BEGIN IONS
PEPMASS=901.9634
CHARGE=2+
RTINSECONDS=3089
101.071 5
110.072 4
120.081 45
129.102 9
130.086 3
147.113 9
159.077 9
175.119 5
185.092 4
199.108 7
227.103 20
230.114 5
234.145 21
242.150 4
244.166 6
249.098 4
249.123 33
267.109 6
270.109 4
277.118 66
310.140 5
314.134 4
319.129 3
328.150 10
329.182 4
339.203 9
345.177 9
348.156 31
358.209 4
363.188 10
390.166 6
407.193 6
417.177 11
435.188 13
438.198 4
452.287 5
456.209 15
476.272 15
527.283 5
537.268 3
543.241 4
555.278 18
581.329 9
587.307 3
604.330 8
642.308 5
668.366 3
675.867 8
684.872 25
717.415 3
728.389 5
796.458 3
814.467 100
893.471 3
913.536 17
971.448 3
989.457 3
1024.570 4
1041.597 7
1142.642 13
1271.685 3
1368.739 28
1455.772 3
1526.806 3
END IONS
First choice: FEASPETQVPLQLESK
How sure: almost certain, 99%
Modified residues: none
Elemental formula: C80H127N19O28
Theoretical neutral mass: 1801.9098 Da
Error: +1.4 ppm
Matched intensity: 91%
Bond coverage: 14 of 15
Protein's organism: Mus musculus
Observed mass: 1801.912 Da
Residues whose order the peaks leave open: F1-E2
Peak identities: 147.113 -> y1, 234.145 -> y2, 363.188 -> y3, 476.272 -> y4, 604.330 -> y5, 717.415 -> y6, 814.467 -> y7, 913.536 -> y8, 1041.597 -> y9, 1142.642 -> y10, 1271.685 -> y11, 1368.739 -> y12, 684.872 -> y12++, 1455.772 -> y13, 728.389 -> y13++, 1526.806 -> y14, 277.118 -> b2, 348.156 -> b3, 435.188 -> b4, 989.457 -> b9, 129.102 -> y1-H2O, 130.086 -> y1-NH3, 345.177 -> y3-H2O, 587.307 -> y5-NH3, 796.458 -> y7-H2O, 1024.570 -> y9-NH3, 675.867 -> y12-H2O++, 417.177 -> b4-H2O, 971.448 -> b9-H2O, 249.123 -> a2, 407.193 -> a4, 159.077 -> internal-AS, 185.092 -> internal-SP, 199.108 -> internal-PE-CO, 227.103 -> internal-PE, 230.114 -> internal-TQ, 242.150 -> internal-LQ, 310.140 -> internal-PET-H2O, 314.134 -> internal-SPE, 328.150 -> internal-PET, 329.182 -> internal-TQV, 339.203 -> internal-PLQ, 452.287 -> internal-PLQL, 456.209 -> internal-PETQ, 555.278 -> internal-PETQV, 581.329 -> internal-PLQLE, 668.366 -> internal-PLQLES, 101.071 -> imm(Q), 120.081 -> imm(F)

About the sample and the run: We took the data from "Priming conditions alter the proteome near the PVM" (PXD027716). Sample from Mus musculus. The study maps proteins near the Toxoplasma gondii parasitophorous vacuole membrane in infected mouse bone marrow-derived dendritic cells primed in different ways (unprimed, Pam3CSK4, IFN gamma, IFN gamma plus Pam3CSK4). Vacuole membrane regions or GBP2-positive vacuole regions were photo-biotinylated by AutoSTOMP, enriched and identified by label-free proteomics. Only one run is deposited here. Conditions of this sample: strain: T. gondii ME49 expressing GFP and luciferase; material: bone marrow-derived dendritic cells; treatment: Toxoplasma gondii infection; time: 2 h post-infection. Peptides were generated by digestion with trypsin. Instrument and fragmentation method: Q Exactive HF, HCD.